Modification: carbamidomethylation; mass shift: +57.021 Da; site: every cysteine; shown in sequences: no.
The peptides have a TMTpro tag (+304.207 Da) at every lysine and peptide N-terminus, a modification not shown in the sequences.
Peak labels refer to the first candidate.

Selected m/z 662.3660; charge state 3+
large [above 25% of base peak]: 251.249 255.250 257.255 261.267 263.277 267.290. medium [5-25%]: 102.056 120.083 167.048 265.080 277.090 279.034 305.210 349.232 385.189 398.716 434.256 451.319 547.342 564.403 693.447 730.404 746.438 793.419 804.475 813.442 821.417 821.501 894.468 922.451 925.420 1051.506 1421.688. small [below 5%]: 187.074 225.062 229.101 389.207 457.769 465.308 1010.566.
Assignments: y1 +K = 451.319, y2 +L = 564.403, y3 +E = 693.447, y4 +Q = 821.501, b1 +E = 434.256, b2 +L = 547.342, b4 +NC = 821.417, b5 +T = 922.451, b6 +E = 1051.506, b9 +LQE = 1421.688, y4-17 = 804.475, a4 = 793.419, a5 = 894.468, imm E = 102.056
Peptide: ELNCTELQELK, 0.99
Calculated monoisotopic mass: 1984.0796 Da; Explained intensity: 20%; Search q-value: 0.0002; Neutral mass: 1984.076 Da; Stretches of unproven order: N3-C4

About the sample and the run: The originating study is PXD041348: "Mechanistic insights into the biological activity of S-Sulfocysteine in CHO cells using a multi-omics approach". Sample source (organism): Cricetulus griseus. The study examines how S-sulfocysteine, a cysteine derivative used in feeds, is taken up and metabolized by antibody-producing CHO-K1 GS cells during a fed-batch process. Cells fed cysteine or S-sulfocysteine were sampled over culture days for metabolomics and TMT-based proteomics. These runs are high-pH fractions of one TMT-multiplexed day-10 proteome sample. The sample: run type: fraction series; strain: CHO-K1 GS; material: cells; extract: tryptic peptides, high pH reversed-phase fraction; fraction: fraction 2. The digest was prepared with trypsin. MS/MS acquired on timsTOF Pro.